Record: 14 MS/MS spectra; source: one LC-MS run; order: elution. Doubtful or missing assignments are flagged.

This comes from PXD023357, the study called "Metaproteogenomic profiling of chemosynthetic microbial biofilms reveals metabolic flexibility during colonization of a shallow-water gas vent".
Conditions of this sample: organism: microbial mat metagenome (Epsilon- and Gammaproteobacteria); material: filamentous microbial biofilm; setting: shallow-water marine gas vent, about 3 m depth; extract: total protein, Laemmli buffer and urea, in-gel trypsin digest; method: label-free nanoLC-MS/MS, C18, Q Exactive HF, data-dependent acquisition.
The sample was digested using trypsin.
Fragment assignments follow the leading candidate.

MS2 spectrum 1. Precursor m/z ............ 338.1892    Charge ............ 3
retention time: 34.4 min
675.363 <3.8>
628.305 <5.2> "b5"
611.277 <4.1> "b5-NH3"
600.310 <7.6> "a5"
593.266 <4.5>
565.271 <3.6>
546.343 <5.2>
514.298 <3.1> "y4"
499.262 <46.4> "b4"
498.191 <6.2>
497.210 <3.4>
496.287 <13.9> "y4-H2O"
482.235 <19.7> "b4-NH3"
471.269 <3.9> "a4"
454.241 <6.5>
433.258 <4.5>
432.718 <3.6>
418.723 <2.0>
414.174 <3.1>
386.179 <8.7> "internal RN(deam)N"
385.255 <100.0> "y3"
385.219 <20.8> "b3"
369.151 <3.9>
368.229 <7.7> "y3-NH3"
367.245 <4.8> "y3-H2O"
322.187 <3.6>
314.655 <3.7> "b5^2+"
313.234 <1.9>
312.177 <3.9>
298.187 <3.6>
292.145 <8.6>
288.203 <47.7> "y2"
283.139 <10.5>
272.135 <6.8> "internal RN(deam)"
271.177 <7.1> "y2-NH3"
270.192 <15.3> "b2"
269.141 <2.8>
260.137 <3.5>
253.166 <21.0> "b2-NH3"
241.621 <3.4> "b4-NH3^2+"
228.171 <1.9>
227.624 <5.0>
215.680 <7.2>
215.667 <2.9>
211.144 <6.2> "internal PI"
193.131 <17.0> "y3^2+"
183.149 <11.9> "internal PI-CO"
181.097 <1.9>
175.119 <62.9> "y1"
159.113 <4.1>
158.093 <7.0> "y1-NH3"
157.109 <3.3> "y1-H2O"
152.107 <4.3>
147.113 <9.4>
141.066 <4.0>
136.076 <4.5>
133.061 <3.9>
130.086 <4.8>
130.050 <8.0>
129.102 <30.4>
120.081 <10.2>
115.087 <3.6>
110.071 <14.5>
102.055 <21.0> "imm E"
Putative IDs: {"LRN(deam)NEPIR": "very likely, 85%", "LRNN(deam)EPIR": "long shot, 10%"}
Too few site-determining ions to place the modification firmly.

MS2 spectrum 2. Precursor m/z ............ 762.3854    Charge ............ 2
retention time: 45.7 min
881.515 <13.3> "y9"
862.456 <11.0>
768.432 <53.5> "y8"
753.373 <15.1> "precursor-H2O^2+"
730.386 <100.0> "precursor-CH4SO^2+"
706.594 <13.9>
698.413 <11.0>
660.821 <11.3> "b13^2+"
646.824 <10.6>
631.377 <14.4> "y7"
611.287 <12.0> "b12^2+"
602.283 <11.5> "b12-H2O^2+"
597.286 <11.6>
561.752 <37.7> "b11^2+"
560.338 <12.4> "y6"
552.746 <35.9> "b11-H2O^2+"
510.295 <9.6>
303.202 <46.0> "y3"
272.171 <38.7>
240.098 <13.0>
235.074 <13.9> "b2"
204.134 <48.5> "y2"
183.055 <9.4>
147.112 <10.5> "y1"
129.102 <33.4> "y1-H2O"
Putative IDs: {"M(ox)SGVDHIHAGTVVGK": "very likely, 85%", "M(diox)AGVDHIHAGTVVGK": "long shot, 5%"}
The evidence is split between these peptides.

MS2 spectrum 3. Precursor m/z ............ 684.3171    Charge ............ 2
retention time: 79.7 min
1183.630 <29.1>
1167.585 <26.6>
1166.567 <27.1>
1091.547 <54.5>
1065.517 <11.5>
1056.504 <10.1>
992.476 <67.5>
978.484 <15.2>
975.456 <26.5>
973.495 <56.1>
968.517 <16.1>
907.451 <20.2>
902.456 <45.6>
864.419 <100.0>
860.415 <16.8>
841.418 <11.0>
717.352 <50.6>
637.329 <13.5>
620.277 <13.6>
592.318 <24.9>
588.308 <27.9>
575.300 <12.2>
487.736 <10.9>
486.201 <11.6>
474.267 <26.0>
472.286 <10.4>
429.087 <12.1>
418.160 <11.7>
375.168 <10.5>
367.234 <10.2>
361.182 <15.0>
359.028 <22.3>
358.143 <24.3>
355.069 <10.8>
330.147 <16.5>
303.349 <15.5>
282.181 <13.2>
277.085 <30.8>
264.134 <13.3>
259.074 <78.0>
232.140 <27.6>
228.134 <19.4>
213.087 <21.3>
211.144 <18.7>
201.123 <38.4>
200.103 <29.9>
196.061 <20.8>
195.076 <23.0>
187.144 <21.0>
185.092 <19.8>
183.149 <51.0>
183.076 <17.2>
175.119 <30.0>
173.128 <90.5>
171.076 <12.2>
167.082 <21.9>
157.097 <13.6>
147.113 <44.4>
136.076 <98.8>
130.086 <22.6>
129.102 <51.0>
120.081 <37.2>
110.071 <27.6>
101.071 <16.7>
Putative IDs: unassigned

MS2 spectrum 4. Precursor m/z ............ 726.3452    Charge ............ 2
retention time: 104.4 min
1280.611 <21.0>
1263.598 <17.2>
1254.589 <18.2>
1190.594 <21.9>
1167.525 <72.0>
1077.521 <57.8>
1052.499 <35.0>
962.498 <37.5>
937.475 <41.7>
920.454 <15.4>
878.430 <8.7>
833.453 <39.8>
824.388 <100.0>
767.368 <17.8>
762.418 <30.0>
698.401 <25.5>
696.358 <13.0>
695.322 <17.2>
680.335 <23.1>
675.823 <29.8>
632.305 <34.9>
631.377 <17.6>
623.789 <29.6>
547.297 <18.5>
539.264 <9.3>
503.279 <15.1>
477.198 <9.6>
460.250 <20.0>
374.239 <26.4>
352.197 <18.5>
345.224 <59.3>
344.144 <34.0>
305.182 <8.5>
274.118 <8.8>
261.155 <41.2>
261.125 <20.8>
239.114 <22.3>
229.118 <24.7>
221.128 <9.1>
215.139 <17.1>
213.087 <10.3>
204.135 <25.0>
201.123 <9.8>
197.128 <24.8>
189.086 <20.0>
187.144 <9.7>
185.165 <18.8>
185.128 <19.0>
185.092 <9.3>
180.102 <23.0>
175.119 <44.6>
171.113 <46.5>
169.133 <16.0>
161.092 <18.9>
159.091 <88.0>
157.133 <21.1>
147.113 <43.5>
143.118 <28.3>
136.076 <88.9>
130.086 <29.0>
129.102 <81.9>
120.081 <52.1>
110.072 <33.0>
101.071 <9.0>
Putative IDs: not identified

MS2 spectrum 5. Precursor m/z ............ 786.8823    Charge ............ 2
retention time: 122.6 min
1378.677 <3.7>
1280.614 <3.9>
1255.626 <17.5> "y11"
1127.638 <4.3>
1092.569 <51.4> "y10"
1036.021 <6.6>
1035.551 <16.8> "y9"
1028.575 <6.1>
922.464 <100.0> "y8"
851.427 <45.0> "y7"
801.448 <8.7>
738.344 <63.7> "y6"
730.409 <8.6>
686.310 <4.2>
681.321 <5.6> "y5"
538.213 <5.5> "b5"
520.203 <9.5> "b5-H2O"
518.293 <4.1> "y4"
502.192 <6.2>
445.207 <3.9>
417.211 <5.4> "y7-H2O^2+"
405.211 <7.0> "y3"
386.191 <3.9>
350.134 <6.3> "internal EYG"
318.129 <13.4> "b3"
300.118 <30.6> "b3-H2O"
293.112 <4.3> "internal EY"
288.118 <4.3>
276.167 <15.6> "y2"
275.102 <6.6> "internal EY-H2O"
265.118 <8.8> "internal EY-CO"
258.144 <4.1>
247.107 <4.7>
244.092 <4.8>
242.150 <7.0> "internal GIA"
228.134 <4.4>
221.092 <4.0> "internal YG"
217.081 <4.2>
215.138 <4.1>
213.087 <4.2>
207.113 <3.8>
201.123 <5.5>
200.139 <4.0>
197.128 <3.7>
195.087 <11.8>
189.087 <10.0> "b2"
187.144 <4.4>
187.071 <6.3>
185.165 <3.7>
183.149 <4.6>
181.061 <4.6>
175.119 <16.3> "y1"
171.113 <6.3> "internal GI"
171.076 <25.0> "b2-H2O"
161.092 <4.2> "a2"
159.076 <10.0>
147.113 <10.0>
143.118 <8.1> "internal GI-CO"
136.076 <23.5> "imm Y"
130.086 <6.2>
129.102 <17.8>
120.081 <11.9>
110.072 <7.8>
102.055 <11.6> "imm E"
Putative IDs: {"STEYGIALGM(diox)IETR": "very likely, 90%"}

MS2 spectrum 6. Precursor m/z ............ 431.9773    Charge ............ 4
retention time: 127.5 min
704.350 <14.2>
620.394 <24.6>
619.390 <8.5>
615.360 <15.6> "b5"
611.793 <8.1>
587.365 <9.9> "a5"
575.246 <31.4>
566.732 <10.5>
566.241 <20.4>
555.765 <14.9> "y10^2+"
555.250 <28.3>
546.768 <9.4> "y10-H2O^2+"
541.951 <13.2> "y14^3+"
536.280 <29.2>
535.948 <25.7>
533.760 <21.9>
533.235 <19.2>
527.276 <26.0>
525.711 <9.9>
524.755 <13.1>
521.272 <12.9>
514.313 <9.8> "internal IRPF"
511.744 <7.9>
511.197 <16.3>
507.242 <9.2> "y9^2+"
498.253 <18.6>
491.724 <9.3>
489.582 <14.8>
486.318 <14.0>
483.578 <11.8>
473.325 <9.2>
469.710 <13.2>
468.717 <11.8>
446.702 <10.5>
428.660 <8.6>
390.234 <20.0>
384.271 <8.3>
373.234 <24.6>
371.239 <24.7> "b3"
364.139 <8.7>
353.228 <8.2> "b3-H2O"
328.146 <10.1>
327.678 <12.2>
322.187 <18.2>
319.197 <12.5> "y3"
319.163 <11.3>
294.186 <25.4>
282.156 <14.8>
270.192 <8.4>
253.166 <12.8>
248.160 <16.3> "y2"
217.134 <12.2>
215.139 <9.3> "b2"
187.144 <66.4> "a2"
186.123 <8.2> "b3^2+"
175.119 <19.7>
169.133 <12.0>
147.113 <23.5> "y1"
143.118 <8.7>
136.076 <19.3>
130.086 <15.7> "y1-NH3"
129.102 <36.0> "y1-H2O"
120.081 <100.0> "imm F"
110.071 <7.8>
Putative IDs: {"TIRPFPTAELLEATK with a calcium ion in place of two protons (+37.947 Da) (unlocalised)": "very likely, 90%"}

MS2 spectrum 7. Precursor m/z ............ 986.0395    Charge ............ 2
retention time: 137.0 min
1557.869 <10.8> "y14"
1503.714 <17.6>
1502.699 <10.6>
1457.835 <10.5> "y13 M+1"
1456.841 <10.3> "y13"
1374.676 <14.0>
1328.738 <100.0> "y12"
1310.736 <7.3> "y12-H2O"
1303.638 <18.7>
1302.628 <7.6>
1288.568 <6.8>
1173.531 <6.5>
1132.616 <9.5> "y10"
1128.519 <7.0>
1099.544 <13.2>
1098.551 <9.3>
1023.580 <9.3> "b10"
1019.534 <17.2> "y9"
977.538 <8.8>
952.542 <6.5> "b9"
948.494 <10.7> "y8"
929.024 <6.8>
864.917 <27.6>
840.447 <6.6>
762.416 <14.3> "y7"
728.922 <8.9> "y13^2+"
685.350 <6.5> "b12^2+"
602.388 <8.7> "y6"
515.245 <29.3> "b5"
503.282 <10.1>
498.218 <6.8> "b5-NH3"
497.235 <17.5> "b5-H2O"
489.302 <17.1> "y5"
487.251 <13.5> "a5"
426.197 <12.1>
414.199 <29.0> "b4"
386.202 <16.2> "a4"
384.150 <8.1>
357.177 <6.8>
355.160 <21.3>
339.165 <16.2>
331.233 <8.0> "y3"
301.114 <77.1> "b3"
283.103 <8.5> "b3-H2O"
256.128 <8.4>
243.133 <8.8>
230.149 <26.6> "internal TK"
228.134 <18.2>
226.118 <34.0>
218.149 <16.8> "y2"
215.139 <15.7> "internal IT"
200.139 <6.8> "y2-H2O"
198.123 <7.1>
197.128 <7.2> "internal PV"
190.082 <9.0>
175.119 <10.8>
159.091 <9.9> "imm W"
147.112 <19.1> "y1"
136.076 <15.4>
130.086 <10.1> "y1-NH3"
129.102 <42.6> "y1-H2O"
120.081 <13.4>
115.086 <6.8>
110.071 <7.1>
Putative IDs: {"N(deam)GQITKPVIAWC(cam)IGTIAK": "likely, 65%", "NGQ(deam)ITKPVIAWC(cam)IGTIAK": "long shot, 25%"}
Too few site-determining ions to place the modification firmly.

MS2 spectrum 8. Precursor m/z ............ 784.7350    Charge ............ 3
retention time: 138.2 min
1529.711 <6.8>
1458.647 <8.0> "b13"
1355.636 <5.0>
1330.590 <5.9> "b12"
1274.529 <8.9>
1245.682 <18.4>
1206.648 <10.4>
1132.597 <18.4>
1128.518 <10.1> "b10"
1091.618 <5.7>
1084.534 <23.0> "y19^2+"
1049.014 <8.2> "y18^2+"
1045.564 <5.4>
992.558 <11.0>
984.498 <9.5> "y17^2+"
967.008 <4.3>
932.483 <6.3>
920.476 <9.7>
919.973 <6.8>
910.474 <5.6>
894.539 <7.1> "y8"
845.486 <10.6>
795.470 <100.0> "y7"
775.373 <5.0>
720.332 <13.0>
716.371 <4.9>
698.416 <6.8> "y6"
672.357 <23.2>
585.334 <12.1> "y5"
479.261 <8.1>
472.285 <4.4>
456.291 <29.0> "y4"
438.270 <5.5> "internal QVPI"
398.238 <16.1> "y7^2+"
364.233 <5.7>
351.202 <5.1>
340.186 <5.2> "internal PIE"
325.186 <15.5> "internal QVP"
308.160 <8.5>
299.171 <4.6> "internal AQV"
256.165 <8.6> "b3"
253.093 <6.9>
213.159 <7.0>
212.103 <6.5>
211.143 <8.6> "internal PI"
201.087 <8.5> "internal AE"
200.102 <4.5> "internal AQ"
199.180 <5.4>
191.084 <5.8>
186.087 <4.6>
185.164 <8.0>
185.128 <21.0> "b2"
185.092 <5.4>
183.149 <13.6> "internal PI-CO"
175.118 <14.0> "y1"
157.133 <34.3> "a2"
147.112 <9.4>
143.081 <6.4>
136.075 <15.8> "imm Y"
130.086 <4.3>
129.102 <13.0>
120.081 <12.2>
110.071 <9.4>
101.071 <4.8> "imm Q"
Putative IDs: {"AIAEEYNTTLMAQVPIEPAIR + a sodium ion in place of a proton (+21.982 Da) (site open)": "very likely, 90%"}

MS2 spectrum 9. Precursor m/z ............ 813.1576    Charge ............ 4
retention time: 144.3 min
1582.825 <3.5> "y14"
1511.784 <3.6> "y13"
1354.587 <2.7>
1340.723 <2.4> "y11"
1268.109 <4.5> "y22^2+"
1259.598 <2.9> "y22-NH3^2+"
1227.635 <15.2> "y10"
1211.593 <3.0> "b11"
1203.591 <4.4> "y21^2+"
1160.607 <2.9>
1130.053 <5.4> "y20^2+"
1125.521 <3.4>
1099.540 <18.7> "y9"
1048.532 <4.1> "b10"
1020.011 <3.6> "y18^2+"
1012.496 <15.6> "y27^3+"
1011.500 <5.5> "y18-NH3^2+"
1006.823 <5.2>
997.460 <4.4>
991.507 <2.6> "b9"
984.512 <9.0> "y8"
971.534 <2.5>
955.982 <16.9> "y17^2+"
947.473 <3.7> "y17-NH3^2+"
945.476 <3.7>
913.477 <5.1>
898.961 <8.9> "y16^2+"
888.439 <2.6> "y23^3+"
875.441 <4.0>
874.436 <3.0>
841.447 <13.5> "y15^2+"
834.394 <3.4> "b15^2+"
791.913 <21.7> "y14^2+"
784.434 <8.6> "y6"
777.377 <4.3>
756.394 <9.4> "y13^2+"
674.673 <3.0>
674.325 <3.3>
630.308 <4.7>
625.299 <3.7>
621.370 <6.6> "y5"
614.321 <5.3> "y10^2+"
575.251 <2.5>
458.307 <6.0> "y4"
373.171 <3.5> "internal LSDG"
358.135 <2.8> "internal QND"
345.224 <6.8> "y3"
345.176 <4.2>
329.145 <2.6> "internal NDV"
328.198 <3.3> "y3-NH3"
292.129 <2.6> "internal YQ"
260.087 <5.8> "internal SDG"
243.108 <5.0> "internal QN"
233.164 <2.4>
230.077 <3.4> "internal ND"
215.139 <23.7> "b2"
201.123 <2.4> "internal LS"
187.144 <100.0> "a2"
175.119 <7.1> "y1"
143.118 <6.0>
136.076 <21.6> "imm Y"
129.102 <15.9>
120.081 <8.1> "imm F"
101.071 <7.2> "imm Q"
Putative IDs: {"TLSDGLKEFGYQNDVAGNIKDGE(me)YYLGIR": "toss-up, 50%", "TLSDGLKEFGYQNDVAGNIKD(me)GEYYLGIR": "long shot, 25%"}
Too few site-determining ions to place the modification firmly.

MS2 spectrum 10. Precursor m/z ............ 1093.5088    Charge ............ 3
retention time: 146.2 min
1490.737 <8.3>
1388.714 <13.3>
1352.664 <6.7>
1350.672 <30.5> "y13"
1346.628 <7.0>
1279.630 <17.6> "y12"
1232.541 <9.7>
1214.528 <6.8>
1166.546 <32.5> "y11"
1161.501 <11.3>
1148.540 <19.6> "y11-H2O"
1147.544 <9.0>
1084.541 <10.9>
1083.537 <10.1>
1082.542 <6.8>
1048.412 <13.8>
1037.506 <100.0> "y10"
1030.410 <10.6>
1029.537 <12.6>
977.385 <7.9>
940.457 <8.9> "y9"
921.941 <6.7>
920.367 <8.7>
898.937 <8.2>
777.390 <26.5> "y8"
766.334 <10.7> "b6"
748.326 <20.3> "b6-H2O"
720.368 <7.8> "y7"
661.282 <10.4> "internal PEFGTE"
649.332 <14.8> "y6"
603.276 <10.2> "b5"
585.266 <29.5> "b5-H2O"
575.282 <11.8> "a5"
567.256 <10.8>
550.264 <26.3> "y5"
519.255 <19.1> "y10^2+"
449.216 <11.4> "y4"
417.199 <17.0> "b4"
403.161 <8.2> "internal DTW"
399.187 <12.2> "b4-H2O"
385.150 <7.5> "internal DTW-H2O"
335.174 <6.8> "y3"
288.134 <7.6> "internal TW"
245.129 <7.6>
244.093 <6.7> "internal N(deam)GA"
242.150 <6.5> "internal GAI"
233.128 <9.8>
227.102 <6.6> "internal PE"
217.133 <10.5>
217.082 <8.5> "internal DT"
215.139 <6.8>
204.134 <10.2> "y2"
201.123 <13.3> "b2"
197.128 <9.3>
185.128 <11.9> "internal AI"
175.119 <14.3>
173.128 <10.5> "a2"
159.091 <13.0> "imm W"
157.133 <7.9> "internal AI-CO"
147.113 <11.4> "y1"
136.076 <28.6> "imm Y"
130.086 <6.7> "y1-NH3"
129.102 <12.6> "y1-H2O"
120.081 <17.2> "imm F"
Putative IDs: {"SIDTWYPEFGTESGN(deam)GAIAIEPYGAVTNMGK with an M+2 precursor": "very likely, 90%"}

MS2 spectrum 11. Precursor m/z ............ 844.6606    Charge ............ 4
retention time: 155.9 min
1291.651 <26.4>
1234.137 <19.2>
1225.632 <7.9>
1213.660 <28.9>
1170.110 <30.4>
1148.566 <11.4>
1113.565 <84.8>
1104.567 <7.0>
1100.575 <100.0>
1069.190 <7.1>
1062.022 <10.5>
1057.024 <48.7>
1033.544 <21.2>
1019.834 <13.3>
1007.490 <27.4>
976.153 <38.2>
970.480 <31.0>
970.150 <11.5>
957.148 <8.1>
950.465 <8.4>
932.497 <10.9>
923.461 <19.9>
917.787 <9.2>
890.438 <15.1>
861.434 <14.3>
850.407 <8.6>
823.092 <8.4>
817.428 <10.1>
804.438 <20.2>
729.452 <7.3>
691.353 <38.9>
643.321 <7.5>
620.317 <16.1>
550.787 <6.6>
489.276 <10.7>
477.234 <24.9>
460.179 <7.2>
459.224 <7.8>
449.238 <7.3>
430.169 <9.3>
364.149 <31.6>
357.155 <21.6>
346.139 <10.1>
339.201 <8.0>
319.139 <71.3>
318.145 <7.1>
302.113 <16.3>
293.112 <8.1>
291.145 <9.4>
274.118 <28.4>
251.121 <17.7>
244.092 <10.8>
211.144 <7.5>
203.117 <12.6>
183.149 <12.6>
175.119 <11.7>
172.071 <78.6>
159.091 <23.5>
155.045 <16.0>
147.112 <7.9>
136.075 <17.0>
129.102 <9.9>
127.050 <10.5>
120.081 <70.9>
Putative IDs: unassigned

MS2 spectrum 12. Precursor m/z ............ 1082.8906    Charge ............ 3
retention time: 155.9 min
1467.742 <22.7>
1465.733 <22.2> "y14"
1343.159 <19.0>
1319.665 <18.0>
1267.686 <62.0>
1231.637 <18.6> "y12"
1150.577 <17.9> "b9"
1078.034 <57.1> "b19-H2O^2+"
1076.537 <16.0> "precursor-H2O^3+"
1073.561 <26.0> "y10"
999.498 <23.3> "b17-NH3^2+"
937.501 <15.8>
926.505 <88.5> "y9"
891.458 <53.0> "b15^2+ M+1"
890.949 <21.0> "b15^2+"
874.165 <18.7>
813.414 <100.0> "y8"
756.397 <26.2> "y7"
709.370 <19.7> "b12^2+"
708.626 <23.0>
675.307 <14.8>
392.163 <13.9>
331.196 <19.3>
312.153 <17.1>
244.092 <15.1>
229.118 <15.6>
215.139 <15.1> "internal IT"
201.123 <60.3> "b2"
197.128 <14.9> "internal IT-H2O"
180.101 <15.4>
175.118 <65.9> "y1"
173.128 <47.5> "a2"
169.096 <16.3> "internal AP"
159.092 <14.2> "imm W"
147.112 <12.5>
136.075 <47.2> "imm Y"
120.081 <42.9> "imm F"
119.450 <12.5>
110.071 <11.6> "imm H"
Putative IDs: {"SLITFWQHHPGLSYLFSGTFIGPTSQAPR with an M+1 precursor": "very likely, 90%"}

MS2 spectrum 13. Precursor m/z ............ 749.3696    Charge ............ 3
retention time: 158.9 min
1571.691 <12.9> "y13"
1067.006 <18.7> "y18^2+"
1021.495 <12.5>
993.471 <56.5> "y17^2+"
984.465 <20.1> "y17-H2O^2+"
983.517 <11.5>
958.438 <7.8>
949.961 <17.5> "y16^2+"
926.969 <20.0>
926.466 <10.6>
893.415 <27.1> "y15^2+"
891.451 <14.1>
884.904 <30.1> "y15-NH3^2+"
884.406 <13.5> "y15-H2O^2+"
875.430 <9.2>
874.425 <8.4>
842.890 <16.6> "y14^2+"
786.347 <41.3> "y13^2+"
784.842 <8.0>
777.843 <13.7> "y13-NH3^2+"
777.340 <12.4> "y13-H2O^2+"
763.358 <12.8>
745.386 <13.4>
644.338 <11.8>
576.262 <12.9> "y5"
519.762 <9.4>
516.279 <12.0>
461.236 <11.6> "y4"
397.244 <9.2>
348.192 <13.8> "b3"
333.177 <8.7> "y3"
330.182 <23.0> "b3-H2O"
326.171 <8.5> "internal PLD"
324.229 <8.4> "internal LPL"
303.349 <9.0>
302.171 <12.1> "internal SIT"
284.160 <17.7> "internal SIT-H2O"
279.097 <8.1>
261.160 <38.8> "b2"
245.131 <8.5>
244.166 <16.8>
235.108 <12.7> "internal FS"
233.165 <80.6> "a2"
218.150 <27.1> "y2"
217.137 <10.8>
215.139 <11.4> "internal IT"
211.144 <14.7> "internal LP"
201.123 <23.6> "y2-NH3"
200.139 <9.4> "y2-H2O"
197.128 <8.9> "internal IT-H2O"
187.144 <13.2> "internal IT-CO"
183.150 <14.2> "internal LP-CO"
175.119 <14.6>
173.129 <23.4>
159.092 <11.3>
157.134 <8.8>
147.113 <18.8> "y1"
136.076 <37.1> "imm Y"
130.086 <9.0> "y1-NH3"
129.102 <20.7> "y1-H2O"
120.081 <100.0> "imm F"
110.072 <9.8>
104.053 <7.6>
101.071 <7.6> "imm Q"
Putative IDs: {"IFSITLPLDLYEQVDQDAK, carrying a calcium ion in place of two protons (+37.947 Da) at an undetermined site": "very likely, 90%"}

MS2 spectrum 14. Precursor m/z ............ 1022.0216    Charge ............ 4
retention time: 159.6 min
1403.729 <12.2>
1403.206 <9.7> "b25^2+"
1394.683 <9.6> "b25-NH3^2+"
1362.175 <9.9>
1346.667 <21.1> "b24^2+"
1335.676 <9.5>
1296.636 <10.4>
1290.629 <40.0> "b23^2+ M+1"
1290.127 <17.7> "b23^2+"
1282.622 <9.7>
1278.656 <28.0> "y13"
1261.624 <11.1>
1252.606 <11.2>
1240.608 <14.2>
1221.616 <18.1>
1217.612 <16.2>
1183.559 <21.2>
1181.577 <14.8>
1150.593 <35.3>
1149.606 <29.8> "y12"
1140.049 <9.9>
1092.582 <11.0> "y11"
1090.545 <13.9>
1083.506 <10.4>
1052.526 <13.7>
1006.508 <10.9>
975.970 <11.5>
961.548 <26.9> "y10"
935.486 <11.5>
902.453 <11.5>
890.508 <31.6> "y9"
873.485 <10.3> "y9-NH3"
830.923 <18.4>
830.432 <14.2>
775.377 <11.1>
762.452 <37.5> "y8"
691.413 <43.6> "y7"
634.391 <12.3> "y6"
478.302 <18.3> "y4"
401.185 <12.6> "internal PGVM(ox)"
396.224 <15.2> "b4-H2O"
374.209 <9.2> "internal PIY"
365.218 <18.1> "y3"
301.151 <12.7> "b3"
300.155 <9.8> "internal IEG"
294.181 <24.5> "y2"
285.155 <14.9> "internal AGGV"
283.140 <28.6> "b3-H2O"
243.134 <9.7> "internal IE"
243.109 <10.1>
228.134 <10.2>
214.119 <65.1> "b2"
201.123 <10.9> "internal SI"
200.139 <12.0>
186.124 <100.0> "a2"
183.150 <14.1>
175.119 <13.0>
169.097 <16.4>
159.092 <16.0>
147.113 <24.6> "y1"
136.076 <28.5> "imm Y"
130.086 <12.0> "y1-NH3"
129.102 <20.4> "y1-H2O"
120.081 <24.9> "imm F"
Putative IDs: {"NVSISEPIFQGHFPDHPIYPGVM(ox)IIEGMAQAGGVLAFK with an M+2 precursor": "toss-up, 40%", "NVSISEPIFQGHFPDHPIYP(ox)GVMIIEGMAQAGGVLAFK with an M+2 precursor": "long shot, 35%"}
Too few site-determining ions to place the modification firmly.